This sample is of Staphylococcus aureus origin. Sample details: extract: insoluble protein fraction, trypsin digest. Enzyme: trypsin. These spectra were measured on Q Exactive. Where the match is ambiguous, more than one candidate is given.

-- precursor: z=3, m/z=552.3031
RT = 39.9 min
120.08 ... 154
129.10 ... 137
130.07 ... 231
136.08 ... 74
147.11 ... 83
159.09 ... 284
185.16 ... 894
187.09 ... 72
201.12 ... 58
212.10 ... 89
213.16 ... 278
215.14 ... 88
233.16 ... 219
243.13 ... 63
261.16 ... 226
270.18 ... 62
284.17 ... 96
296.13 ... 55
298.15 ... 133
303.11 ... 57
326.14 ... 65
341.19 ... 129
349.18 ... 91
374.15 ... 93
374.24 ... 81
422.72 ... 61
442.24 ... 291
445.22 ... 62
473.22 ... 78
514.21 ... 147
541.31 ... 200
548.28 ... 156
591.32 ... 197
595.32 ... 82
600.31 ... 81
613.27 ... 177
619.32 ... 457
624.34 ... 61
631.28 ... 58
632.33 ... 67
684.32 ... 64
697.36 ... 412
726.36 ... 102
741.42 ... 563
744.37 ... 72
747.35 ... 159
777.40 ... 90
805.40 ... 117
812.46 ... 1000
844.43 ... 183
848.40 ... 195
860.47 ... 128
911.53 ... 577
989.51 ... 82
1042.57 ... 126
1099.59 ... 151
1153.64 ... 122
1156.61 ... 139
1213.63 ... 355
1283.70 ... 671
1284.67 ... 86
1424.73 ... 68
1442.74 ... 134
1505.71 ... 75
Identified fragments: 147.11 = y1, 284.17 = y2, 341.19 = y3, 442.24 = y4, 541.31 = y5, 741.42 = y7, 812.46 = y8, 911.53 = y9, 1042.57 = y10, 1099.59 = y11, 1156.61 = y12, 1213.63 = y13, 1284.67 = y14, 1442.74 = y16, 213.16 = b2, 270.18 = b3, 744.37 = b9, 129.10 = y1-H2O, 624.34 = y6-H2O, 1424.73 = y16-H2O, 595.32 = b8-H2O, 726.36 = b9-H2O, 185.16 = a2, 201.12 = int. VT, 296.13 = int. TGH, 303.11 = int. GGGM
Interpretation: IVGTAGGGMVAVTVTGHK, probability 99%
Mods: none
Molecular formula: C71H123N21O22S
Calculated monoisotopic mass: 1653.8872 Da
Intensity explained: 50%
Backbone bonds with an ion: 15 of 17
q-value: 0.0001
Protein's organism: Staphylococcus aureus
Precursor neutral mass: 1653.887 Da
Order not fixed by the main ion series: I1-V2, V12-T13
Likely interfering peptide: RVEYAWTDEELNK, 3+, precursor 551.60. Ions: 374.24 = y3, 548.28 = b4, 619.32 = b5, 632.33 = y5, 747.35 = y6, 805.40 = b6, 848.40 = y7